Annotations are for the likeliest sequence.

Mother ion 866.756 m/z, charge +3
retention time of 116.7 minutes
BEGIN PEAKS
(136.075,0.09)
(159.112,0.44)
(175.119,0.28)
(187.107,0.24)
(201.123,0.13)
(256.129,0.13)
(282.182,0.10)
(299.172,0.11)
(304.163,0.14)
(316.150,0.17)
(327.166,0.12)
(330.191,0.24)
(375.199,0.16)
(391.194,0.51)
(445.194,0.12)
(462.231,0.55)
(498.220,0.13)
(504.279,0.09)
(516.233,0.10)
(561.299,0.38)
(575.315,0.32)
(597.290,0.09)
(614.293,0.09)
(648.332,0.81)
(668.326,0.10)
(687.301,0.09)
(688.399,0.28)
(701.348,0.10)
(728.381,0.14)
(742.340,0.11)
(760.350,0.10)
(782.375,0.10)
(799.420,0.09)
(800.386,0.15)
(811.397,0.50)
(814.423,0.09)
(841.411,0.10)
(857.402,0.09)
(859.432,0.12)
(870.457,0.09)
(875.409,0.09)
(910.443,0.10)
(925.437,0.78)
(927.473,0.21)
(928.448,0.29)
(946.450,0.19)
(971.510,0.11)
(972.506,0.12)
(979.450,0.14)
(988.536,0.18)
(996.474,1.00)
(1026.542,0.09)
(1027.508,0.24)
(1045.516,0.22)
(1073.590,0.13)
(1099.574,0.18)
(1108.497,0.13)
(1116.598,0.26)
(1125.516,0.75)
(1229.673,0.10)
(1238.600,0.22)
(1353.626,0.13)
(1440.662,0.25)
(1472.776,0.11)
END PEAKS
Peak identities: immonium Y at 136.075, a2 at 159.112, y1 at 175.119, b2 at 187.107, int(IS) at 201.123, b3-H2O at 256.129, y2 at 304.163, int(ISD) at 316.150, b4-H2O at 327.166, y3 at 391.194, int(SDLE) at 445.194, y4 at 504.279, y5 at 561.299, y6 at 648.332, b8-H2O at 687.301, b9-H2O at 800.386, y7 at 811.397, b10-H2O at 857.402, b10 at 875.409, y8 at 925.437, b11 at 946.450, y9-NH3 at 979.450, y9 at 996.474, b12-H2O at 1027.508, b12 at 1045.516, y10-NH3 at 1108.497, y10 at 1125.516, y11 at 1238.600, y12 at 1353.626, y13 at 1440.662
Match: SVSASGDTLGAVISDLEANYSGISER
Certainty: firm
Monoisotopic mass: 2597.2457 Da
Explained intensity: 62%
Bond coverage: 17 of 25
Taxon: Mycobacterium tuberculosis
Measured neutral mass: 2597.246 Da

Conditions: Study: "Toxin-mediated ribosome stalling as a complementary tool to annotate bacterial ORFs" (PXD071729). Sample from Mycobacterium tuberculosis H37Rv. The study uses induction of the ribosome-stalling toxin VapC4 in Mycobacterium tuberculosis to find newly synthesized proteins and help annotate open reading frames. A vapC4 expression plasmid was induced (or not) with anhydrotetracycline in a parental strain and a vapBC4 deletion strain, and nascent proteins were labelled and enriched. Proteolysis: trypsin. Spectra were acquired on Orbitrap Eclipse.